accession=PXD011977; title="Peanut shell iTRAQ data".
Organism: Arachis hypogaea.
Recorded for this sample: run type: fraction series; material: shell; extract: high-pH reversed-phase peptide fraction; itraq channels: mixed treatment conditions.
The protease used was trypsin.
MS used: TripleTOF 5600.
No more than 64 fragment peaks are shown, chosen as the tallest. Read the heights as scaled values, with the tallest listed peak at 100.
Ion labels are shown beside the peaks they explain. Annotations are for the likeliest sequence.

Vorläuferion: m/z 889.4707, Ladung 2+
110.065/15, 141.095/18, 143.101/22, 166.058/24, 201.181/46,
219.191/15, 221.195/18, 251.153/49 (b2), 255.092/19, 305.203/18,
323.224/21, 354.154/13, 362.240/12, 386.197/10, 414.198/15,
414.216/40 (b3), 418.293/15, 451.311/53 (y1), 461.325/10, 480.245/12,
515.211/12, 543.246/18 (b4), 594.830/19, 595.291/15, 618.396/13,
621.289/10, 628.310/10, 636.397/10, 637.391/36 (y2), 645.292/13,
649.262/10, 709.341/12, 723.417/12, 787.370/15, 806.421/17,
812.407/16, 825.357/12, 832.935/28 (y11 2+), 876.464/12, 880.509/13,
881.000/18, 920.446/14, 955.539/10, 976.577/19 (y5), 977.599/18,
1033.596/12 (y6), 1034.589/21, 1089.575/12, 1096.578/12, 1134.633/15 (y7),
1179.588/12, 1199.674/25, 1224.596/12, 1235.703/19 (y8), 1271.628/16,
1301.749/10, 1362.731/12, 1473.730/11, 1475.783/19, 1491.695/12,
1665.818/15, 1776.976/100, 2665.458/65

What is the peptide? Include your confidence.
IHYETTGPEIWK[+304.2054] (prob. 99%)

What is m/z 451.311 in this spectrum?
The ion observed at m/z 451.311 is y1. It represents the last residue (K), charge 1+.

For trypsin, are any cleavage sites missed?
Missed cleavages: none.